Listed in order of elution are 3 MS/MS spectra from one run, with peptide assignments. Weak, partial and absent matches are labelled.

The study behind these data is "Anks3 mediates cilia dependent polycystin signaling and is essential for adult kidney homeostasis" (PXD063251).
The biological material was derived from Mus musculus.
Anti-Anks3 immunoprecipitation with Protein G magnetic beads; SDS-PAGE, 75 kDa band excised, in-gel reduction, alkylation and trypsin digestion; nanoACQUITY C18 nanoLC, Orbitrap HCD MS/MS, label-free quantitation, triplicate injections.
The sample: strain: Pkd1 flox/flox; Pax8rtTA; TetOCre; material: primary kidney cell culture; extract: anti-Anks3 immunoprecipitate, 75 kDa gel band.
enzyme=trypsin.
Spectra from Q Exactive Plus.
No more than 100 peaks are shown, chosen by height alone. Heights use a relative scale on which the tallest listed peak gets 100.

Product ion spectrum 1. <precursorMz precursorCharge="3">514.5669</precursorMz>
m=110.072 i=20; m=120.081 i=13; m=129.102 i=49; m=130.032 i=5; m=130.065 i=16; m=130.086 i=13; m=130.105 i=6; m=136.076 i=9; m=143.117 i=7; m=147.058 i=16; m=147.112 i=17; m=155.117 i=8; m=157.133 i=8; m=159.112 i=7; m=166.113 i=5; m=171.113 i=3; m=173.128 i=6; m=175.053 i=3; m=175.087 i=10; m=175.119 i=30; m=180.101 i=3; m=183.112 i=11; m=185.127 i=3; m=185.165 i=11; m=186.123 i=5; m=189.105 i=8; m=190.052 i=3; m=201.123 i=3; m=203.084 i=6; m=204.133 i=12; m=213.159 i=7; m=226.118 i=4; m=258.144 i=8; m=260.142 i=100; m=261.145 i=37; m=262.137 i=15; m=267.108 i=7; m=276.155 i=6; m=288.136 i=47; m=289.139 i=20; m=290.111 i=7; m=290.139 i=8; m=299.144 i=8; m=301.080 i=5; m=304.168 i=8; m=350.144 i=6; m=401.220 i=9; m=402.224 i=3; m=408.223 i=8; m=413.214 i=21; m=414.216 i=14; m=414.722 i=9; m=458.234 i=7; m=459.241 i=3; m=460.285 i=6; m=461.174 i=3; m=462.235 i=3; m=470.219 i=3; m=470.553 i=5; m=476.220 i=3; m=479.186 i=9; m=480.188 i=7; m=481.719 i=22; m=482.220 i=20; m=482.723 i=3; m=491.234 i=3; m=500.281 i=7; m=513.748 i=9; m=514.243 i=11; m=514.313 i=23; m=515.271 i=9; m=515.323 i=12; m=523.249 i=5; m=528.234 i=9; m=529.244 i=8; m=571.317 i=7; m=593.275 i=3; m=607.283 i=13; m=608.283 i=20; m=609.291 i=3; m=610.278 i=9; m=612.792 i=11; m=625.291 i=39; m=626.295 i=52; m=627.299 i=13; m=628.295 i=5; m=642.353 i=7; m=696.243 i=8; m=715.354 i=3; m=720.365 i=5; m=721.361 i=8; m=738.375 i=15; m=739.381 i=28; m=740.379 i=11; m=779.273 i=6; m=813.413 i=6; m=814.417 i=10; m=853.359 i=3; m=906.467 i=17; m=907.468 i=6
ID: DW[Oxidation]KDKDQSDGFGK
P(correct): 40%
Peaks accounted for:
m/z 120.081: Imm-F
m/z 129.102: y1-H2O
m/z 130.086: y1-NH3
m/z 147.112: y1
m/z 186.123: y2-H2O
m/z 204.133: y2
m/z 290.111: a2
m/z 408.223: y4
m/z 476.220: y12+++
m/z 491.234: y9++
m/z 523.249: y5
m/z 610.278: y6
m/z 612.792: y11++
m/z 853.359: y8

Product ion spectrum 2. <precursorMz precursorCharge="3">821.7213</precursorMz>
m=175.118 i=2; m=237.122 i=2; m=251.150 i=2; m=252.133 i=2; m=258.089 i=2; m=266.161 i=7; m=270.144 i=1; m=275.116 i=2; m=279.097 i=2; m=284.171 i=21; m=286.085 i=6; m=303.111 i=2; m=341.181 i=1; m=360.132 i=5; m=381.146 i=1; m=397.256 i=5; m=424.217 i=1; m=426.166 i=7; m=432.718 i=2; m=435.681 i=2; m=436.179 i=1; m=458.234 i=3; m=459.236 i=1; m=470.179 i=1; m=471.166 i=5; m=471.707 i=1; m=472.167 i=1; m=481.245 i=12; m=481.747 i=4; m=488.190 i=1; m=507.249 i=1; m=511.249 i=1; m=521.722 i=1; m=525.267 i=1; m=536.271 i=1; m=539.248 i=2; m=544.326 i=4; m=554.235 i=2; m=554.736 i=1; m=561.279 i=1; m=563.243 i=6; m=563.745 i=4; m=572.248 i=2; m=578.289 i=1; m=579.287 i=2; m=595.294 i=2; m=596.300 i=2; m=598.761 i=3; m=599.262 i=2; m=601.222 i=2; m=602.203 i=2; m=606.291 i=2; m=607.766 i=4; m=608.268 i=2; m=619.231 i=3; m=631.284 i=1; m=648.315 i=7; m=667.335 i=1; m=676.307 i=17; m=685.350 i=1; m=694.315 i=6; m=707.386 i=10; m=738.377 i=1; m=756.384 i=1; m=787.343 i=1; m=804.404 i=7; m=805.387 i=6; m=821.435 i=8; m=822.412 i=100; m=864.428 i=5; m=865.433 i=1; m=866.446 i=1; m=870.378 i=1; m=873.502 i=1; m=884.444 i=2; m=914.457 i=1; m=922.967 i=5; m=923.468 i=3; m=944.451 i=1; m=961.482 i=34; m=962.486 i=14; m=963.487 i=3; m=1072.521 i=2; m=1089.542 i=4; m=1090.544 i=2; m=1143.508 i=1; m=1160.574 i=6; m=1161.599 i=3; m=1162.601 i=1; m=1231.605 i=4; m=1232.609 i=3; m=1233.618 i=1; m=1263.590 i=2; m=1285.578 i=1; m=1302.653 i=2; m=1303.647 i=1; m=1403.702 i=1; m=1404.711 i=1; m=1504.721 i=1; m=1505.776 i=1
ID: QC[Propionamide]GQMPATATTAAAQPPTAHGPER
P(correct): 75%
Peaks accounted for:
m/z 175.118: y1
m/z 252.133: int(PAT-H2O)
m/z 270.144: int(PAT)
m/z 275.116: a2
m/z 286.085: b2-NH3
m/z 303.111: b2
m/z 341.181: int(PATA)
m/z 360.132: b3
m/z 424.217: int(QPPT)
m/z 432.718: y8++
m/z 458.234: y4
m/z 459.236: y4 M+1
m/z 470.179: b4-H2O
m/z 471.166: b4-NH3
m/z 472.167: b4-NH3 M+1
m/z 481.245: y9++
m/z 481.747: y9++ M+1
m/z 488.190: b4
m/z 536.271: y10-H2O++
m/z 561.279: int(PPTAHG)
m/z 595.294: y5
m/z 601.222: b5-H2O
m/z 602.203: b5-NH3
m/z 619.231: b5
m/z 648.315: y6-H2O
m/z 864.428: y8
m/z 865.433: y8 M+1
m/z 914.457: y19-NH3++
m/z 922.967: y19++
m/z 923.468: y19++ M+1
m/z 944.451: y9-NH3
m/z 961.482: y9
m/z 962.486: y9 M+1
m/z 963.487: y9 M+2
m/z 1072.521: y10-NH3
m/z 1089.542: y10
m/z 1090.544: y10 M+1
m/z 1160.574: y11
m/z 1231.605: y12
m/z 1232.609: y12 M+1
m/z 1233.618: y12 M+2
m/z 1302.653: y13
m/z 1303.647: y13 M+1
m/z 1403.702: y14
m/z 1404.711: y14 M+1

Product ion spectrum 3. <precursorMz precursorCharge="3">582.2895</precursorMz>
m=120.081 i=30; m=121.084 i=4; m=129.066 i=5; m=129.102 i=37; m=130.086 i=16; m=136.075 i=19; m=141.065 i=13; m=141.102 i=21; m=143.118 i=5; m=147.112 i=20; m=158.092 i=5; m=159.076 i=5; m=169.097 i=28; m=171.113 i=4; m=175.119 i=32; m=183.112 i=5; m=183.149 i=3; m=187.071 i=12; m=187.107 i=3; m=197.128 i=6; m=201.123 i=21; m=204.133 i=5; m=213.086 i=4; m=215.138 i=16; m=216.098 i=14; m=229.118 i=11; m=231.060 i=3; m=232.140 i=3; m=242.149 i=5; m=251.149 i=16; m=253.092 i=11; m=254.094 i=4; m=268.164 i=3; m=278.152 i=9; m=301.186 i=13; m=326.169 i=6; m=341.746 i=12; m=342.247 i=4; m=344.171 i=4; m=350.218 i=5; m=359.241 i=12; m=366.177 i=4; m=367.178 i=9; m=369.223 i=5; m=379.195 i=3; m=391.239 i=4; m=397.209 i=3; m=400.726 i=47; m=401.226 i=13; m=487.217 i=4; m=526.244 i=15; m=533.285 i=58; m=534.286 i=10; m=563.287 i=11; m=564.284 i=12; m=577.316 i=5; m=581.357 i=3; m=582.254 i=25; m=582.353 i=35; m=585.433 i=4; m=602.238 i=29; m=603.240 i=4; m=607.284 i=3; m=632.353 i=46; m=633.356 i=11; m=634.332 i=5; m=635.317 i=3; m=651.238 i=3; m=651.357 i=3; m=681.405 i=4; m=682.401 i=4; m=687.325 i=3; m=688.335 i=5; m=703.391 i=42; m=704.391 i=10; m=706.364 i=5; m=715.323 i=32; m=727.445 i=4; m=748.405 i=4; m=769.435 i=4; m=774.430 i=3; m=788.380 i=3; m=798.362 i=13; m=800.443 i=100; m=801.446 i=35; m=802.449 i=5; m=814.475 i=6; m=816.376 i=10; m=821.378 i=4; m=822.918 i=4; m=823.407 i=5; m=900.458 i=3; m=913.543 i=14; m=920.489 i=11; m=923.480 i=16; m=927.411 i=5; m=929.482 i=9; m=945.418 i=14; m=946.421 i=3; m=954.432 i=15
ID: AGDKDDITEPAVC[Propionamide]ALR
P(correct): 90%
Peaks accounted for:
m/z 129.066: b2
m/z 141.102: int(PA-CO)
m/z 143.118: int(AV-CO)
m/z 158.092: y1-NH3
m/z 169.097: int(PA)
m/z 171.113: int(AV)
m/z 175.119: y1
m/z 197.128: int(IT-H2O)
m/z 201.123: int(DI-CO)
m/z 215.138: int(IT)
m/z 216.098: a3
m/z 229.118: int(DI)
m/z 231.060: int(DD)
m/z 268.164: int(PAV)
m/z 359.241: y3
m/z 397.209: int(EPAV)
m/z 400.726: y7++
m/z 401.226: y7++ M+1
m/z 487.217: b5
m/z 533.285: y4
m/z 534.286: y4 M+1
m/z 602.238: b6
m/z 603.240: b6 M+1
m/z 632.353: y5
m/z 633.356: y5 M+1
m/z 687.325: a7
m/z 703.391: y6
m/z 704.391: y6 M+1
m/z 715.323: b7
m/z 788.380: a8
m/z 798.362: b8-H2O
m/z 800.443: y7
m/z 801.446: y7 M+1
m/z 802.449: y7 M+2
m/z 816.376: b8
m/z 927.411: b9-H2O
m/z 929.482: y8
m/z 945.418: b9
m/z 946.421: b9 M+1